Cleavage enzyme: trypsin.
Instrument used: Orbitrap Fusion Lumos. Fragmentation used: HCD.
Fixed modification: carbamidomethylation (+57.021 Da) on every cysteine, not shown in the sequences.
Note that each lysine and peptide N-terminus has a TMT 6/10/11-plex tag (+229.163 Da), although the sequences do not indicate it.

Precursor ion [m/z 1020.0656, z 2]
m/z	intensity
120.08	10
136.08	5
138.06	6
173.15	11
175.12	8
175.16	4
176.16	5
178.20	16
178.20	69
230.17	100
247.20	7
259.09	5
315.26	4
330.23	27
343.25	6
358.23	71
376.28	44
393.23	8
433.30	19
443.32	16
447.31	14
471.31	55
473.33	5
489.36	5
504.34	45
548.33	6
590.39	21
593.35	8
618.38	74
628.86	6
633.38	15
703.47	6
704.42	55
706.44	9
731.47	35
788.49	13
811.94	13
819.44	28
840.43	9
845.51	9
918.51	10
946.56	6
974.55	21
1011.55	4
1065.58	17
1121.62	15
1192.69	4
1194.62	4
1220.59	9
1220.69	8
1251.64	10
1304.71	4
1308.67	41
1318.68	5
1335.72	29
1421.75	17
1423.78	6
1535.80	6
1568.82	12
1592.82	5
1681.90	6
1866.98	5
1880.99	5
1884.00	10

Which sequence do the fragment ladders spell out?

The precursor, m/z 1020.0656 with charge state 2+, has neutral mass 2038.117 Da.

y ladder, starting at 19.018 for water plus a proton, read from the C-terminus:
y1 376.28: +357.26 = K(+229.16)
y2 447.31: +71.03 = A
y3 504.34: +57.03 = G
y4 633.38: +129.04 = E
y5 704.42: +71.04 = A
y6 819.44: +115.02 = D
y7 918.51: +99.07 = V
y8 1065.58: +147.07 = F
y9 1194.62: +129.04 = E
y10 1251.64: +57.02 = G
y11 1308.67: +57.03 = G
y12 1421.75: +113.08 = L/I
y13 1568.82: +147.07 = F
y14 1681.90: +113.08 = L/I
What remains between the final y ion and the whole peptide (MH+)? 357.22 = Q with the terminal +229.16

For the b series, read from the N-terminus and start from a proton (1.007):
b1 358.23: +357.22 = Q with the terminal +229.16
b2 471.31: +113.08 = L/I
b3 618.38: +147.07 = F
b4 731.47: +113.09 = L/I
b5 788.49: +57.02 = G
b6 845.51: +57.02 = G
b7 974.55: +129.04 = E
b8 1121.62: +147.07 = F
b9 1220.69: +99.07 = V
b10 1335.72: +115.03 = D
b12 1535.80: +200.08 = possibly A + E
b13 1592.82: +57.02 = G
Difference between MH+ less water and the last b ion: 428.29 = possibly A + K(+229.16)

The spectrum matches QLFIGGEFVDAEGAK, whose calculated mass is 2038.114 Da. The steps do not tell L from I, so the letters chosen there are not shown by the ladders.

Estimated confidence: very strong
Fragment matches:
tag ion: 230.17
b3: 618.38
b1: 358.23
b2: 471.31
y5: 704.42
y3: 504.34
y1: 376.28
y11: 1308.67
b4: 731.47
b10: 1335.72
y6: 819.44
a1: 330.23
b7: 974.55
a3: 590.39
y8: 1065.58
y12: 1421.75
a2: 443.32
b8: 1121.62
y4: 633.38
y2: 447.31
b5: 788.49
y13: 1568.82
y7: 918.51
immonium F: 120.08
y10: 1251.64
b6: 845.51
b9: 1220.69
y14: 1681.90
b12: 1535.80
a4: 703.47
a7: 946.56
b10-NH3: 1318.68
b13: 1592.82
y9: 1194.62
p-NH3 2+: 1011.55
a9: 1192.69